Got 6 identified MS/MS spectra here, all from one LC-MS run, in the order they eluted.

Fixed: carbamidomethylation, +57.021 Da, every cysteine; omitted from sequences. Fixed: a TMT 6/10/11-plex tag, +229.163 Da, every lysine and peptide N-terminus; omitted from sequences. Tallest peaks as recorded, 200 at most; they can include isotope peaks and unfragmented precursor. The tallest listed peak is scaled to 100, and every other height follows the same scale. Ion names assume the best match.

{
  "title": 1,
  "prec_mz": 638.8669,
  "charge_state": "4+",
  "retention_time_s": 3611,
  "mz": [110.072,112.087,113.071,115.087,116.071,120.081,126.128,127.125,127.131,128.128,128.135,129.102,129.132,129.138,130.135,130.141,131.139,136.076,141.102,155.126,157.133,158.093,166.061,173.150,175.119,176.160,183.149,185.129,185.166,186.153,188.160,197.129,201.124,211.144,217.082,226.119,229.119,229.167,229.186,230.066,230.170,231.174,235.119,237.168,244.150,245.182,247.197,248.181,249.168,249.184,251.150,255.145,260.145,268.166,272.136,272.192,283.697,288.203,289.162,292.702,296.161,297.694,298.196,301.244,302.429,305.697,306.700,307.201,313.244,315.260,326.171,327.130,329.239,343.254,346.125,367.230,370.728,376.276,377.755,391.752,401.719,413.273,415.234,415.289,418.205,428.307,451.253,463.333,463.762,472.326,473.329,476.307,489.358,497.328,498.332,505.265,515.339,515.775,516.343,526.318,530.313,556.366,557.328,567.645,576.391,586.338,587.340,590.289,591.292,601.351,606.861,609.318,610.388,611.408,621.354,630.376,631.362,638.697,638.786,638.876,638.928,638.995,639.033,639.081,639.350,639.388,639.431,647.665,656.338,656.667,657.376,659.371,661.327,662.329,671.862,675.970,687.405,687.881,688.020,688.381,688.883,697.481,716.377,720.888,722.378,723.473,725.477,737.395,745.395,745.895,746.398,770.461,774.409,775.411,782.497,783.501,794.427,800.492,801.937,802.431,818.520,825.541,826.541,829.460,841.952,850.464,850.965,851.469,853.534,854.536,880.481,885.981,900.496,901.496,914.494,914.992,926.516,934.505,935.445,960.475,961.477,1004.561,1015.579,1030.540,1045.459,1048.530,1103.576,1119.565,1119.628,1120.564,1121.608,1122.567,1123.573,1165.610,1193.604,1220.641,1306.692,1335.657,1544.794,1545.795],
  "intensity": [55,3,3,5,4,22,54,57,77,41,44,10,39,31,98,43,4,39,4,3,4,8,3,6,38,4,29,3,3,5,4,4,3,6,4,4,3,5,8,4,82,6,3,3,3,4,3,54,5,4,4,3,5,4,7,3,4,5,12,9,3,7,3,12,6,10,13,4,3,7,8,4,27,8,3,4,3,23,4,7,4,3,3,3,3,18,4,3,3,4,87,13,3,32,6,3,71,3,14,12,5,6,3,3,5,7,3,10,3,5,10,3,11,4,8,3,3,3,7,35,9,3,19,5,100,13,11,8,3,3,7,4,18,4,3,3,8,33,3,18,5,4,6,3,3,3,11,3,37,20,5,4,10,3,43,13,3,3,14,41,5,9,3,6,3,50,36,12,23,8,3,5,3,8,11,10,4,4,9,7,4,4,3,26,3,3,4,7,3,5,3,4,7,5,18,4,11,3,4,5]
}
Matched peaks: 130.135 reporter ion; 230.170 whole tag; 127.131 reporter ion; 515.339 b3; 127.125 reporter ion; 126.128 reporter ion; 850.464 y14++; 128.135 reporter ion; 782.497 b6; 130.141 reporter ion; 128.128 reporter ion; 129.132 reporter ion; 175.119 y1; 745.395 y12++; 850.965 y14++ M+1; 687.881 y11++; 497.328 b3-H2O; 129.138 reporter ion; 329.239 b1; 853.534 b7; 745.895 y12++ M+1; 661.327 y6; 688.381 y11++ M+1; 428.307 b2; 801.937 y13++; 516.343 b3 M+1; 783.501 b6 M+1; 289.162 y2; 851.469 y14++ M+2; 301.244 a1; 725.477 b5; 914.494 y16++; 590.289 y5; 774.409 y7; 914.992 y16++ M+1; 825.541 a7; 326.171 int(PLD); 158.093 y1-NH3; 854.536 b7 M+1; 960.475 y9; 272.136 y2-NH3; 231.174 whole tag M+1; 498.332 b3-H2O M+1; 746.398 y12++ M+2; 530.313 int(DGK); 688.883 y11++ M+2; 601.351 int(GKGE); 885.981 y15++; 268.166 int(PLG); 659.371 y10++; 226.119 int(GAP); 697.481 a5; 131.139 reporter ion; 961.477 y9 M+1; 662.329 y6 M+1; 591.292 y5 M+1; 841.952 y14-NH3++; 418.205 y3; 112.087 immonium R-NH3; 775.411 y7 M+1; 826.541 a7 M+1
Rank 1: VVSPLGAPLDGKGEIAATENR - confident
Another precursor seems to contribute: VFPGGDVEYLHPK (3+, m/z 639.36): 376.276 y1; 473.329 y2; 476.307 b2; 610.388 y3; 687.405 b5; 723.473 y4; 802.431 b6; 901.496 b7; 1015.579 y6; 1030.540 b8; 1193.604 b9; 1306.692 b10

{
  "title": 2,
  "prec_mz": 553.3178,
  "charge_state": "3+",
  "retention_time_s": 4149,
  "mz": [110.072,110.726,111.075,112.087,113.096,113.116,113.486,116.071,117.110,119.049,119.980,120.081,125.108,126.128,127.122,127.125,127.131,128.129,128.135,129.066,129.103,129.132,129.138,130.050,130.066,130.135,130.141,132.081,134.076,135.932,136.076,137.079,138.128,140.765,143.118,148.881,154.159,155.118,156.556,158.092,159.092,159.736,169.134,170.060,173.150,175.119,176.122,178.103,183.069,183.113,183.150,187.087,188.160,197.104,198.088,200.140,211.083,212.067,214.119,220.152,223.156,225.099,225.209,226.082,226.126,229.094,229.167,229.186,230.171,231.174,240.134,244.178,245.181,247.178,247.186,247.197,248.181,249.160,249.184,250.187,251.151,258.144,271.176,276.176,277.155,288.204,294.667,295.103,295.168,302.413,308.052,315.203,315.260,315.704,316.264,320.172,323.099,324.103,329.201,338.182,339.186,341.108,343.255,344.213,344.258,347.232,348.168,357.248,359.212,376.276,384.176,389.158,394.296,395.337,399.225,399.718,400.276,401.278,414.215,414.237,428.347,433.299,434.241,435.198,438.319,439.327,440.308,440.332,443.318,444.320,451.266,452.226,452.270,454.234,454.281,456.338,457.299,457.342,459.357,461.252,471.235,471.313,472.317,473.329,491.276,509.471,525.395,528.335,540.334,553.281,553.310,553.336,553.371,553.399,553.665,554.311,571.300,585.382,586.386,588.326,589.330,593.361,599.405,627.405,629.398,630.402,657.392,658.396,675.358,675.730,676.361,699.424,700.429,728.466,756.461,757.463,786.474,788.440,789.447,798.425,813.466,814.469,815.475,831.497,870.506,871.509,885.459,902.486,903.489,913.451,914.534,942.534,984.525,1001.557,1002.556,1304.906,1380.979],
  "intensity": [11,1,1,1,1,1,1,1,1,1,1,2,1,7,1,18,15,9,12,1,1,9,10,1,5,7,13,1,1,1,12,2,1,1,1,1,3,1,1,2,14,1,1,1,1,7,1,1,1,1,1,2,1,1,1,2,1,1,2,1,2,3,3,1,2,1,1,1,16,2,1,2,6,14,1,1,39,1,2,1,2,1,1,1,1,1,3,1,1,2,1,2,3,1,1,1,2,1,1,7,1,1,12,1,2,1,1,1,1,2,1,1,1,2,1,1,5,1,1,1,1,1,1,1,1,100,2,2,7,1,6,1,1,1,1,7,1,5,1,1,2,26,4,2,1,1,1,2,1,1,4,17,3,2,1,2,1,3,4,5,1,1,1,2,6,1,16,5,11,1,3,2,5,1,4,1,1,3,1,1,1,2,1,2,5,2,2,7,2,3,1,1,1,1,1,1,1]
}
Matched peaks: 471.313 b3; 127.125 reporter ion; 657.392 b4; 230.171 whole tag; 127.131 reporter ion; 159.092 immonium W; 130.141 reporter ion; 343.255 b1; 128.135 reporter ion; 136.076 immonium Y; 110.072 immonium H; 675.358 y5; 129.138 reporter ion; 129.132 reporter ion; 128.129 reporter ion; 338.182 y2; 175.119 y1; 126.128 reporter ion; 130.135 reporter ion; 902.486 y7; 443.318 a3; 451.266 y3; 629.398 a4; 870.506 b6; 400.276 b2; 658.396 b4 M+1; 588.326 y4; 472.317 b3 M+1; 756.461 b5; 294.667 y4++; 315.260 a1; 788.440 y6; 676.361 y5 M+1; 871.509 b6 M+1; 903.489 y7 M+1; 137.079 immonium Y M+1; 471.235 int(AWVN); 158.092 y1-NH3; 885.459 y7-NH3; 344.258 b1 M+1; 231.174 whole tag M+1; 630.402 a4 M+1; 789.447 y6 M+1; 757.463 b5 M+1; 295.168 y4++ M+1; 320.172 y2-H2O; 728.466 a5; 589.330 y4 M+1; 127.122 reporter ion; 1001.557 y8; 452.226 int(NLSH); 1002.556 y8 M+1; 444.320 a3 M+1; 401.278 b2 M+1; 571.300 y4-NH3; 452.270 y3 M+1; 434.241 y3-NH3; 339.186 y2 M+1; 984.525 y8-NH3; 111.075 immonium H M+1; 316.264 a1 M+1; 414.215 int(HLY); 112.087 immonium R-NH3; 414.237 int(VNLS); 176.122 y1 M+1
Rank 1: LGAWVNLSHLYR - confident

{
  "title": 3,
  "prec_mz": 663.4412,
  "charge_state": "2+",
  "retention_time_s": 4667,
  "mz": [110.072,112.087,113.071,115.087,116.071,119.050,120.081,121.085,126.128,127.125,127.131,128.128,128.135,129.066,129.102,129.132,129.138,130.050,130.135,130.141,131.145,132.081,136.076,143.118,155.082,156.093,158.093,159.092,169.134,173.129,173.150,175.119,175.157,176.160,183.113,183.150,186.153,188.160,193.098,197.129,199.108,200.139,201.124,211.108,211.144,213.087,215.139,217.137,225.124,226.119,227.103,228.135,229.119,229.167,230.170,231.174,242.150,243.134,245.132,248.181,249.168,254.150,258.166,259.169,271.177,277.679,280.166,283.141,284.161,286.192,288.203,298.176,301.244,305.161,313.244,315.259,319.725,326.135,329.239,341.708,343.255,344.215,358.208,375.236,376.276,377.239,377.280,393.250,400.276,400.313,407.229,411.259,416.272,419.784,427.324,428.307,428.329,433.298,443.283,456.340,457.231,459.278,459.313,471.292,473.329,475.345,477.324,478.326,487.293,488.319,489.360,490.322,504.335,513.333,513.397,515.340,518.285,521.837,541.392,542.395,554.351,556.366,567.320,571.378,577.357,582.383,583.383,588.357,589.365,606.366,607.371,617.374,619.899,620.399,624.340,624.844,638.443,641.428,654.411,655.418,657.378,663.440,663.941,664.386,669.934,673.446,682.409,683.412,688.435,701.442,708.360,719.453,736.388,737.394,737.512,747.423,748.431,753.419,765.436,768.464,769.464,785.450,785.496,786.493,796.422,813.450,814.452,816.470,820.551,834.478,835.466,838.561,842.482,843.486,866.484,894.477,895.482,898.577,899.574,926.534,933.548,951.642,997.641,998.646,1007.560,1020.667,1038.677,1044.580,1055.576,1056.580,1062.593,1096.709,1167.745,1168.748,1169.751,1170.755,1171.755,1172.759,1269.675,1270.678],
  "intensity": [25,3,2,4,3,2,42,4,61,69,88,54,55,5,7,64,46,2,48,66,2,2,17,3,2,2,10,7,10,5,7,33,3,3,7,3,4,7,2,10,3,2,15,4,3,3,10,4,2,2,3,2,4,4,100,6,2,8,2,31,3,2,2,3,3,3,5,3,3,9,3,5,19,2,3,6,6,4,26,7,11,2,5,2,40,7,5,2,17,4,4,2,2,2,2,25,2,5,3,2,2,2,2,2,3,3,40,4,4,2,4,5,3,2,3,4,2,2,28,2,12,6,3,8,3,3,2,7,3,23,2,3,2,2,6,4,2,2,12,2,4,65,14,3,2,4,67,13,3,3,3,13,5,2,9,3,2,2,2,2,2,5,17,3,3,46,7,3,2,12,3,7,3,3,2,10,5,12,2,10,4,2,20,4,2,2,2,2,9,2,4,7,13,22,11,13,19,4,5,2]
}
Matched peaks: 230.170 whole tag; 127.131 reporter ion; 127.125 reporter ion; 130.141 reporter ion; 663.440 precursor++; 129.132 reporter ion; 126.128 reporter ion; 128.135 reporter ion; 128.128 reporter ion; 130.135 reporter ion; 129.138 reporter ion; 175.119 y1; 541.392 b3; 329.239 b1; 428.307 b2; 997.641 y9; 301.244 a1; 785.496 y7; 663.941 precursor++ M+1; 898.577 y8; 158.093 y1-NH3; 737.512 b5; 838.561 b6; 231.174 whole tag M+1; 358.208 y3-NH3; 490.322 y9-H2O++; 998.646 y9 M+1; 400.313 a2; 112.087 immonium R-NH3; 288.203 y2; 786.493 y7 M+1; 271.177 y2-NH3; 688.435 y6; 513.397 a3; 131.145 reporter ion; 1020.667 b8-H2O; 820.551 b6-H2O; 768.464 y7-NH3; 899.574 y8 M+1; 393.250 y7++; 375.236 y3; 488.319 y4; 1038.677 b8; 542.395 b3 M+1; 638.443 b4; 471.292 y4-NH3; 951.642 b7
Rank 1: VVLPVTLSLR - confident

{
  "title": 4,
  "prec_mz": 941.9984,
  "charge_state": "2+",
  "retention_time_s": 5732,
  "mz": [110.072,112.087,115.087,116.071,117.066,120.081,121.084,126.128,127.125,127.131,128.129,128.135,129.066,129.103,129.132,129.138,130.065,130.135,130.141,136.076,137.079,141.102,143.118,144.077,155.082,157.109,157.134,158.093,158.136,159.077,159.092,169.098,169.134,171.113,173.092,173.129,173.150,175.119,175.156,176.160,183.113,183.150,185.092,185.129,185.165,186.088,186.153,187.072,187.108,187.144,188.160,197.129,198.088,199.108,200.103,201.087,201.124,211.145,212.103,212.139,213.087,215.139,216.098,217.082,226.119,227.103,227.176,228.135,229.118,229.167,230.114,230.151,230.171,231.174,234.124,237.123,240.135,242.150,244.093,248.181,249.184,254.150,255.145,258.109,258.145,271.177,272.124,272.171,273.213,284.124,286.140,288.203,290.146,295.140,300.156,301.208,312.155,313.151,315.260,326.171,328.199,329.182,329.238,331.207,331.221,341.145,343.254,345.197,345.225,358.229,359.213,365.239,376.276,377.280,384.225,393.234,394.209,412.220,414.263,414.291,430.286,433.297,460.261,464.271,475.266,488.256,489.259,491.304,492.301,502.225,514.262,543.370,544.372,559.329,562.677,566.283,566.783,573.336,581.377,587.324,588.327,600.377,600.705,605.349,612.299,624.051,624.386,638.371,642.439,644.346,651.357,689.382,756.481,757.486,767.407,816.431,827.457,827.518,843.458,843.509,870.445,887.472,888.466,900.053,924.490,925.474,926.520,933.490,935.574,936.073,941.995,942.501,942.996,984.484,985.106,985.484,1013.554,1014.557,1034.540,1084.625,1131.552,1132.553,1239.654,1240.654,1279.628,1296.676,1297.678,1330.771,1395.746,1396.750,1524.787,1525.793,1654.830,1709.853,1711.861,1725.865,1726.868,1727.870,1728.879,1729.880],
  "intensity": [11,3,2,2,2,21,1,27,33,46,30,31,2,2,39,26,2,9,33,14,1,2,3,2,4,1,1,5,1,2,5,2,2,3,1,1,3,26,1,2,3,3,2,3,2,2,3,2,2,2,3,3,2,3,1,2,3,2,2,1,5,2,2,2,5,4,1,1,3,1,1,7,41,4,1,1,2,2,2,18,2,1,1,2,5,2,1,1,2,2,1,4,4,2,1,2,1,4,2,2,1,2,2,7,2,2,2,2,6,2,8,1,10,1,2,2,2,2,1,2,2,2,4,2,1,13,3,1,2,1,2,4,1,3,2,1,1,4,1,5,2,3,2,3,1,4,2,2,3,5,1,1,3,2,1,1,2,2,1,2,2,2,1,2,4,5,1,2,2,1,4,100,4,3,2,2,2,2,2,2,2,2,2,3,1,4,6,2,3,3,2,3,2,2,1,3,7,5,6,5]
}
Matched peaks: 127.131 reporter ion; 230.171 whole tag; 129.132 reporter ion; 127.125 reporter ion; 130.141 reporter ion; 128.135 reporter ion; 128.129 reporter ion; 126.128 reporter ion; 129.138 reporter ion; 175.119 y1; 120.081 immonium F; 488.256 b2; 130.135 reporter ion; 359.213 b1; 345.225 y3; 644.346 b4; 158.093 y1-NH3; 587.324 b3; 941.995 precursor++; 460.261 a2; 288.203 y2; 1296.676 y11; 231.174 whole tag M+1; 1396.750 y12 M+1; 112.087 immonium R-NH3; 984.484 b7; 1525.793 y13 M+1; 559.329 a3; 1395.746 y12; 489.259 b2 M+1; 1240.654 y10 M+1; 1131.552 b8; 284.124 int(GPE); 588.327 b3 M+1; 933.490 precursor-NH3++; 1014.557 y8 M+1; 341.145 int(PEN); 985.484 b7 M+1; 1132.553 b8 M+1; 1239.654 y10; 1013.554 y8; 271.177 y2-NH3; 870.445 b6; 1524.787 y13; 331.221 a1; 121.084 immonium F M+1; 254.150 int(VGP); 328.199 y3-NH3; 157.109 y1-H2O; 475.266 y4-NH3; 286.140 int(EVG)
Rank 1: EEVGPENFFLFGLR - confident

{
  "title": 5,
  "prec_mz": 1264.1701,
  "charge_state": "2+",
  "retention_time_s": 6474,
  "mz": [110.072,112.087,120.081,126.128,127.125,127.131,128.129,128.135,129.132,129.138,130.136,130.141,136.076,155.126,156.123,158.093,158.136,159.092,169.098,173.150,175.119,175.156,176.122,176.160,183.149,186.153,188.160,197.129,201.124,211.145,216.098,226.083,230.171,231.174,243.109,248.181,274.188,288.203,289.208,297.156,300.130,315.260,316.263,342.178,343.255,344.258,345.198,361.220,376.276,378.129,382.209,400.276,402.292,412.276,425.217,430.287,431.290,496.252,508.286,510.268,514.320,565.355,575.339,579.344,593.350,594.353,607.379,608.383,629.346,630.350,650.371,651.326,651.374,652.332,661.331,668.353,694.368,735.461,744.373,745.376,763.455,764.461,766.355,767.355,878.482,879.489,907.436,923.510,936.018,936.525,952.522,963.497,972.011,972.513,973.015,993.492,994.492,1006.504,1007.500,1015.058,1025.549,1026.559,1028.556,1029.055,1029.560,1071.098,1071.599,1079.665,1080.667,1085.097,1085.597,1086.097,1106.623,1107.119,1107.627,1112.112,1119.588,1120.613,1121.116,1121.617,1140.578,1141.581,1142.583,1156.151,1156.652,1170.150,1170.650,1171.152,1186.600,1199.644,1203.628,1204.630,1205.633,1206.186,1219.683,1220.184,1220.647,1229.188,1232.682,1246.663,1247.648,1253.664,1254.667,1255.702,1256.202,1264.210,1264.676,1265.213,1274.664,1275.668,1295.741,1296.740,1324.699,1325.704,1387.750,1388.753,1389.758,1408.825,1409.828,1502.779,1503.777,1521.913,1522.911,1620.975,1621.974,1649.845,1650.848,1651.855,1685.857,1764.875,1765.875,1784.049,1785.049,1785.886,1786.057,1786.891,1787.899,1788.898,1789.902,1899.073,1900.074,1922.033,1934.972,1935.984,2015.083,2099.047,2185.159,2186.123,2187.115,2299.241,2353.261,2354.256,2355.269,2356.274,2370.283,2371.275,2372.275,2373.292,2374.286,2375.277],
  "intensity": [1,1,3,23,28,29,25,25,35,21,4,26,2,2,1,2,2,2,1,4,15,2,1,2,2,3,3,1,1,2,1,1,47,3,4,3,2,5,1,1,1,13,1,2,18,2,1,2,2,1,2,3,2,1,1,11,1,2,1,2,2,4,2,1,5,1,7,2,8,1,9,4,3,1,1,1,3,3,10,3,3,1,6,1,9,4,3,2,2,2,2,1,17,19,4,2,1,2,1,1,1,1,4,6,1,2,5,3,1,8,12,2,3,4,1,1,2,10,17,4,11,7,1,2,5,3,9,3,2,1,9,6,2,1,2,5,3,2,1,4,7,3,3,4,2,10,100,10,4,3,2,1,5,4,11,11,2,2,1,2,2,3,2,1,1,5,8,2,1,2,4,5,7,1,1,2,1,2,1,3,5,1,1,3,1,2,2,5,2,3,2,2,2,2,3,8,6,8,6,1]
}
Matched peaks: 230.171 whole tag; 129.132 reporter ion; 127.131 reporter ion; 127.125 reporter ion; 130.141 reporter ion; 128.135 reporter ion; 128.129 reporter ion; 126.128 reporter ion; 129.138 reporter ion; 343.255 b1; 175.119 y1; 315.260 a1; 430.287 b2; 1387.750 y12; 1140.578 b8; 1388.753 y12 M+1; 878.482 b6; 1203.628 y10; 650.371 b4; 1650.848 y14 M+1; 1141.581 b8 M+1; 1204.630 y10 M+1; 1649.845 y14; 593.350 b3; 1324.699 b10; 565.355 a3; 879.489 b6 M+1; 1325.704 b10 M+1; 1765.875 y15 M+1; 1274.664 y11; 130.136 reporter ion; 763.455 b5; 1253.664 b9; 231.174 whole tag M+1; 1275.668 y11 M+1; 1935.984 y17 M+1; 735.461 a5; 651.374 b4 M+1; 120.081 immonium F; 1254.667 b9 M+1; 694.368 y5; 402.292 a2; 993.492 y8; 1503.777 y13 M+1; 158.093 y1-NH3; 1764.875 y15; 510.268 int(PIGNQ); 1651.855 y14 M+2; 382.209 int(PIGN); 344.258 b1 M+1; 1389.758 y12 M+2; 136.076 immonium Y; 1502.779 y13; 361.220 y3; 1205.633 y10 M+2; 575.339 b3-H2O; 159.092 immonium W; 274.188 y2; 1186.600 y10-NH3; 316.263 a1 M+1; 1025.549 b7; 431.290 b2 M+1; 508.286 y4; 1934.972 y17; 594.353 b3 M+1; 300.130 int(GNQ); 112.087 immonium R-NH3; 412.276 b2-H2O; 176.122 y1 M+1; 764.461 b5 M+1; 994.492 y8 M+1; 378.129 int(DFD); 1142.583 b8 M+2; 1026.559 b7 M+1
Rank 1: LSYGIDFDLAPIGNQWFSVR - confident

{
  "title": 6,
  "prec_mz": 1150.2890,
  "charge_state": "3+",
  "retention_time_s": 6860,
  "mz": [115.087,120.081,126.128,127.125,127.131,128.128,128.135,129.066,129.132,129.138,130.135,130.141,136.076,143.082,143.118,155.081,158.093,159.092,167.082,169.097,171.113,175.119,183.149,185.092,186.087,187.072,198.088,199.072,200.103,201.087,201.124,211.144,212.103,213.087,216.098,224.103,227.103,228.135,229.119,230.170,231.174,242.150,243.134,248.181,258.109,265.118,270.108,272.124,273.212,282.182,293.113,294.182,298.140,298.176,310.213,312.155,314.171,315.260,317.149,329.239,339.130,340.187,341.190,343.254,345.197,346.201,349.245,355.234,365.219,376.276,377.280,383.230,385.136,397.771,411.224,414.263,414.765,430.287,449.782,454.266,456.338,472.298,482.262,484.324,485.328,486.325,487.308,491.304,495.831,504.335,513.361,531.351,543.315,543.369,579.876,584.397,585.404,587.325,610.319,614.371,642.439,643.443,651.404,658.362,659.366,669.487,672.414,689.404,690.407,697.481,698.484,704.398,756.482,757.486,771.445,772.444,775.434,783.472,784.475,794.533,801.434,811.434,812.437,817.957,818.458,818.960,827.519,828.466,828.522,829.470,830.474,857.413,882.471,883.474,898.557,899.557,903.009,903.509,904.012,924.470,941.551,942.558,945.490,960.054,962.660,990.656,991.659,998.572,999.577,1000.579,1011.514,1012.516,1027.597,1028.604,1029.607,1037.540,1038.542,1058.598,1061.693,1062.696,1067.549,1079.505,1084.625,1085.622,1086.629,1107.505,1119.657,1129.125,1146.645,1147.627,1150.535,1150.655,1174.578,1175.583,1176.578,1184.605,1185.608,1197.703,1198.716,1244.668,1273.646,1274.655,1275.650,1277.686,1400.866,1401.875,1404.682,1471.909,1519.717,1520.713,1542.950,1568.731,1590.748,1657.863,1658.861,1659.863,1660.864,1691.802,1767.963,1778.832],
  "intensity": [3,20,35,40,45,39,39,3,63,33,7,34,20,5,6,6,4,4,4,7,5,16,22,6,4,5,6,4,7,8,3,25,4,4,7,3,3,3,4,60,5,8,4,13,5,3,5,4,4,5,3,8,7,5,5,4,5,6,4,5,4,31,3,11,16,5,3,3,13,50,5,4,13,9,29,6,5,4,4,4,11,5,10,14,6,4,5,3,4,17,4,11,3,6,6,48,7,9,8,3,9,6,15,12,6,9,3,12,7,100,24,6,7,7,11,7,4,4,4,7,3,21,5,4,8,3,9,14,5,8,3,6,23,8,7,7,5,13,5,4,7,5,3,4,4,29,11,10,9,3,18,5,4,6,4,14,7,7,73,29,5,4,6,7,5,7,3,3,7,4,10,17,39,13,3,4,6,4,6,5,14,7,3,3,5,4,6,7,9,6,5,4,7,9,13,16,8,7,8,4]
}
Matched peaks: 697.481 b4; 1061.693 b8; 129.132 reporter ion; 230.170 whole tag; 376.276 y1; 584.397 b3; 127.131 reporter ion; 127.125 reporter ion; 128.128 reporter ion; 1174.578 y7; 128.135 reporter ion; 126.128 reporter ion; 130.141 reporter ion; 129.138 reporter ion; 340.187 int(PLE); 411.224 int(APLE); 990.656 b7; 1062.696 b8 M+1; 211.144 int(LP); 698.484 b4 M+1; 882.471 y5; 183.149 int(LP-CO); 811.434 y4; 136.076 immonium Y; 120.081 immonium F; 1011.514 y6; 504.335 y2; 651.404 y3; 1273.646 y8; 365.219 int(PPVA); 1175.583 y7 M+1; 343.254 b1; 456.338 b2; 991.659 b7 M+1; 482.262 int(PLEAA); 669.487 a4; 1519.717 y10; 883.474 y5 M+1; 242.150 int(LQ); 294.182 int(PPV); 201.087 int(EA); 610.319 int(PLEAAQ); 585.404 b3 M+1; 130.135 reporter ion; 216.098 int(QS); 1471.909 b12; 169.097 int(AP); 200.103 int(AQ); 794.533 b5; 1274.655 y8 M+1; 1691.802 y12; 1590.748 y11; 315.260 a1; 1404.682 y9; 143.118 int(VA-CO); 1520.713 y10 M+1; 198.088 int(QS-H2O); 487.308 y2-NH3; 314.171 int(LEA); 231.174 whole tag M+1; 187.072 int(AD); 1542.950 b13; 812.437 y4 M+1; 171.113 int(VA); 282.182 int(APL); 377.280 y1 M+1; 143.082 int(AA); 1400.866 b11; 1012.516 y6 M+1; 962.660 a7; 272.124 int(EAA); 1401.875 b11 M+1; 243.134 int(LE); 1778.832 y13; 486.325 y2-H2O; 355.234 int(LQL); 293.113 int(YE); 265.118 int(YE-CO); 1275.650 y8 M+2; 115.087 int(AA-CO); 341.190 int(PLE) M+1; 1176.578 y7 M+2
Rank 1: LLQLPPVAPLEAAQSTADMVYEACFQK - confident

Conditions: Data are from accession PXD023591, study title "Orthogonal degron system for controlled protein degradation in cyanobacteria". organism=Synechococcus elongatus PCC 7942 = FACHB-805. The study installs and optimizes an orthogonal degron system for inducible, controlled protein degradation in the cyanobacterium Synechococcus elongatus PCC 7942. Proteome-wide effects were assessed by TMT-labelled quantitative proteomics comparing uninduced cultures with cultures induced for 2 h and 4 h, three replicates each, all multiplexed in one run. Experimental condition: strain: PCC 7942; method: TMT labelling, nanoLC-MS/MS Q Exactive HF-X, HCD DDA; mixed conditions: uninduced, 2 h induced, 4 h induced degron system (3 replicates each). Digest: trypsin.